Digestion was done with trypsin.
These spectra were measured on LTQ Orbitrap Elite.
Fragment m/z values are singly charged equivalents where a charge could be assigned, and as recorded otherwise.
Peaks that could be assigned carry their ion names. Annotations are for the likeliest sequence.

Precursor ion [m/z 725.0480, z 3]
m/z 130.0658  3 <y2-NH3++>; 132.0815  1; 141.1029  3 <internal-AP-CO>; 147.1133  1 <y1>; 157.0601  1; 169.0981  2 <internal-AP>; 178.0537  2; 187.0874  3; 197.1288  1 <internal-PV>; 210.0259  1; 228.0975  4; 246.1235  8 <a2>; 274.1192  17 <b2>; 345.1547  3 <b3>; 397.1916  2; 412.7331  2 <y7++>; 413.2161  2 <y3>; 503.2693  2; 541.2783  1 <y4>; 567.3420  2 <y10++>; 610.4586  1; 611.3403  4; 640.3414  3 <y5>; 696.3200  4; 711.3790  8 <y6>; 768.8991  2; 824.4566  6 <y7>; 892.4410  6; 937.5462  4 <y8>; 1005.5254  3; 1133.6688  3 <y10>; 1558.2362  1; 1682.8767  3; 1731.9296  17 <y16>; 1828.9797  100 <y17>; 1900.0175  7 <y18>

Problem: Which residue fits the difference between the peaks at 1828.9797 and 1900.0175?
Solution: The residue matching the gap of 71.0378 is alanine (A), residue mass 71.0371.

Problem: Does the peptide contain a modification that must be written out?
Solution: No, nothing to report.

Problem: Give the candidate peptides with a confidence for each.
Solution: SWAPPVADDTPVLLAVQHEK
Certainty: 99%
Next best: n/a

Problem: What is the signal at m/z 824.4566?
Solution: You are looking at y7 at m/z 824.4566, which corresponds to the last 7 residues (LAVQHEK), charge 1+.

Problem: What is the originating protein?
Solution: WD repeat and coiled-coil-containing protein (WDCP, Q9H6R7), residues 64 to 83.